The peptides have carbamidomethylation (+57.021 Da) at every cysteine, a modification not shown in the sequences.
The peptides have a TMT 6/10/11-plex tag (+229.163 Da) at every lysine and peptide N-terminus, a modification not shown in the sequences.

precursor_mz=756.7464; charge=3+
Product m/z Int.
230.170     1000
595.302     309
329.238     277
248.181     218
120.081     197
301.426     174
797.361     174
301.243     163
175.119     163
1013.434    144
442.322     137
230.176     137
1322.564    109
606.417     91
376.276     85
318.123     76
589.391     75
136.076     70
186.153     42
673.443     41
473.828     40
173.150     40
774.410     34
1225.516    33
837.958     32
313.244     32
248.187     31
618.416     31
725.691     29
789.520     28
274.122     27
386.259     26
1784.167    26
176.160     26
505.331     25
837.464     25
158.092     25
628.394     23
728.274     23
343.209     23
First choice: VIFKPPDTDSDFLCR
Probability: 99%
Mass error: +6.5 ppm | Matched intensity: 72% | Bonds covered: 9 of 14 | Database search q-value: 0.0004 | Observed mass: 2267.217 Da
Fragment ions: {"cleaved tag": 230.170, "y4": 595.302, "b1": 329.238, "imm F": 120.081, "y6": 797.361, "a1": 301.243, "y1": 175.119, "y8": 1013.434, "b2": 442.322, "y11": 1322.564, "y2-NH3": 318.123, "b3": 589.391, "b4 2+": 473.828, "y10": 1225.516, "b11 2+ isotope": 837.958, "internal-IFK": 618.416, "internal-LC": 274.122, "internal-FK": 505.331, "b11 2+": 837.464, "y1-NH3": 158.092, "b7 2+": 628.394}

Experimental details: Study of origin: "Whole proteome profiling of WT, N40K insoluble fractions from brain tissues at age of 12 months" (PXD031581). The sample comes from Mus musculus. Recorded for this sample: run type: fraction series; material: hippocampus; time: 12 months of age; extract: RIPA-insoluble fraction (8 M urea, 2% SDS); tmt mix: wild type and N40K transgenic; fraction: 29. Digestion enzyme: trypsin. The spectra come from Q Exactive HF, and fragmentation was by HCD.